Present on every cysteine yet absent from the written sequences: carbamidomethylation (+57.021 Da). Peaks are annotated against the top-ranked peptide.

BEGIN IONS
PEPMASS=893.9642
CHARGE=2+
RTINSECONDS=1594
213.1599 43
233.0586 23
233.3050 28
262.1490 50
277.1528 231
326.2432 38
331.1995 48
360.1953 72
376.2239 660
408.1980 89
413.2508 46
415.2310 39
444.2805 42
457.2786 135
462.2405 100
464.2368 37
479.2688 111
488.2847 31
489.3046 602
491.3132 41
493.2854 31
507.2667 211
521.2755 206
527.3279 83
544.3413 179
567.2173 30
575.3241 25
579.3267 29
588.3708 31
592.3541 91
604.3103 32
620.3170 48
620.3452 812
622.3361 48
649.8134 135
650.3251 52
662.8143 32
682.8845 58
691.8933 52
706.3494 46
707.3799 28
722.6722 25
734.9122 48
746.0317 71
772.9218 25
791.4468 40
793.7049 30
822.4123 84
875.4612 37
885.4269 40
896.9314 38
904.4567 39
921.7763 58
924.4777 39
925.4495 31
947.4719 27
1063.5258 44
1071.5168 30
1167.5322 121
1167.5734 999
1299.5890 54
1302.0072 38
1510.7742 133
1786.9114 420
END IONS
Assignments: 262.1490 = y2 +SR, 579.3267 = y5 +FGI, 707.3799 = y6 +Q, 822.4123 = y7 +D, 462.2405 = y8^2 +T, 1167.5734 = y10 +PF, 649.8134 = y11^2 +M, 706.3494 = y12^2 +L, 1510.7742 = y13 +V, 277.1528 = b2 +YL, 376.2239 = b3 +V, 489.3046 = b4 +L, 620.3452 = b5 +M, 415.2310 = y4-NH3, 592.3541 = a5, 1786.9114 = precursor, 213.1599 = internal LV, 326.2432 = internal LVL
ID: YLVLMPFTDQFGISR
Estimated confidence: 99%
Precursor error: +0.8 ppm
Bond coverage: 9 of 14
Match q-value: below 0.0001
From protein: Ribonuclease G (Amuc_0541, B2UP09)
Protein positions: 140-154
Residues the ladder does not order: Y1-L2, P6-F7, F11-I13, S14-R15

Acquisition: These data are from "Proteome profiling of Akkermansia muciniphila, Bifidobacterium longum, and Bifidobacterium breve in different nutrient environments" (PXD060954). The biological material was derived from Akkermansia muciniphila ATCC BAA-835. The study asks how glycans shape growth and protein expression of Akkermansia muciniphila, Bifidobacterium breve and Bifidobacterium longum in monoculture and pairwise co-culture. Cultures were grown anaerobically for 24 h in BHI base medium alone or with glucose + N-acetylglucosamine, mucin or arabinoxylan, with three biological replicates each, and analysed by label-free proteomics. Sample conditions: strain: ATCC BAA-835; treatment: monoculture; medium: BHI base medium; material: cell pellet; time: 24 h. Digestion enzyme: trypsin. Instrument of acquisition: timsTOF Pro.